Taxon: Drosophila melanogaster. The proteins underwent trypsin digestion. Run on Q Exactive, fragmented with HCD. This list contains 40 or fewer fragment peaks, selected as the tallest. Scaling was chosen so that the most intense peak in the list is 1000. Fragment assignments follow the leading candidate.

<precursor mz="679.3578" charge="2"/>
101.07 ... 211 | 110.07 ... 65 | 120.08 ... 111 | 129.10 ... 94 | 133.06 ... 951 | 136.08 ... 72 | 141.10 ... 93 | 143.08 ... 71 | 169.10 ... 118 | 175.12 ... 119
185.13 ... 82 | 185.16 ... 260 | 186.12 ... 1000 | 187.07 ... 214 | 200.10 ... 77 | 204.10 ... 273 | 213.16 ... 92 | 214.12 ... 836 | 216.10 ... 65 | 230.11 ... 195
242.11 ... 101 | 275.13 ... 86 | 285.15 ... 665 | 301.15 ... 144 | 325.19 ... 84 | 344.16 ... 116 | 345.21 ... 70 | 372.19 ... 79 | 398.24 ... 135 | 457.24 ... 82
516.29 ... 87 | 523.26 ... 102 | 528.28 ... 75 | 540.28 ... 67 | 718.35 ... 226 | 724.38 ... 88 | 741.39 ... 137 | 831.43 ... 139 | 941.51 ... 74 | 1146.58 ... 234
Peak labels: 133.06 [y1], 204.10 [y2], 275.13 [y3], 214.12 [b2], 285.15 [b3], 398.24 [b4], 741.39 [b7], 187.07 [y2-17], 186.12 [a2], 143.08 [internal-AA], 185.13 [internal-AL], 200.10 [internal-QA], 216.10 [internal-SQ], 230.11 [internal-TQ], 301.15 [internal-TQA], 344.16 [internal-SQQ], 372.19 [internal-TQAA], 457.24 [internal-LSQQ], 101.07 [Imm-Q]
Matches:
1. NVALSQQLTQAAN	99%
PTMs: none
Calculated mass: 1356.6997 Da
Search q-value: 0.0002
From protein: Aluminum tubes, isoform G (alt, Q960Y8)
Location: 553-565
Organism: Drosophila melanogaster
Observed mass: 1356.701 Da
Peptide ends: one end was not made by the enzyme